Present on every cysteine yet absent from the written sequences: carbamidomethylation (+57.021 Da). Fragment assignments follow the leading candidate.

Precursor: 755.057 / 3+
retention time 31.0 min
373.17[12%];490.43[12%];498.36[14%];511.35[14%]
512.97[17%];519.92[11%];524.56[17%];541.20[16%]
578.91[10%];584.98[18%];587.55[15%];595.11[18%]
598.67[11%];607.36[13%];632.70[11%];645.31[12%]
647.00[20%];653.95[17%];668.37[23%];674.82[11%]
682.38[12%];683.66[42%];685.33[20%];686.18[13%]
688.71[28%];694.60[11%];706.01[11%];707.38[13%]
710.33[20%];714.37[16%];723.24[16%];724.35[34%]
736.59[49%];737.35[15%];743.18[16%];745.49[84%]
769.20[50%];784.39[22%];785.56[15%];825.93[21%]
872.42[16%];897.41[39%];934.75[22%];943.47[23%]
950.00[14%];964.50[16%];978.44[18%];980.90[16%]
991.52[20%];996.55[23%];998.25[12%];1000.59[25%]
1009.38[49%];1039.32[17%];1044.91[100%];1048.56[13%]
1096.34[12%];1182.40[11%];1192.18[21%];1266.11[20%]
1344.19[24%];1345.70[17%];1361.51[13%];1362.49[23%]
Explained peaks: 595.11 = y5, 769.20 = y7 +SS, 897.41 = y8 +Q, 996.55 = y9 +V, 1182.40 = y11 +DA, 668.37 = b6, 541.20 = b11(2+), 598.67 = b12(2+) +D, 683.66 = b14(2+) +AV, 1009.38 = b20(2+), 1044.91 = b21(2+) +A, 978.44 = y9-H2O, 1000.59 = b20-H2O(2+)
Candidate: ISPKIETAVAADAVQSSAM[+15.9949]MAR (tentative, 55%); alternatively ISPKIETAVAADAVQSSAMM[+15.9949]AR (tentative, 40%)
The doubt is over which residue is modified.
Protein: Cell wall hydrolase/muramidase (acm2, F9URD9)
Organism: Lactiplantibacillus plantarum
Precursor neutral mass: 2262.149 Da

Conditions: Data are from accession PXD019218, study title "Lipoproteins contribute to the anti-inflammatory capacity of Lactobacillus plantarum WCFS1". Organism of origin: Lactiplantibacillus plantarum WCFS1. Lactobacillus plantarum WCFS1 wild type and its lgt (prolipoprotein diacylglyceryl transferase) deletion mutant were compared by proteomics of culture supernatant proteins. The aim was to see how loss of lipoprotein acylation changes the secreted proteins, including release of lipoproteins. Sample details: strain: WCFS1; material: culture supernatant proteins; medium: chemically defined medium; extract: TCA precipitation, SDS-PAGE gel slices; genotype: lgt deletion mutant; fraction: gel slice 1. Digestion: trypsin. Run on LTQ Orbitrap, fragmented with CID. Fragment m/z values are accurate only to about 0.5.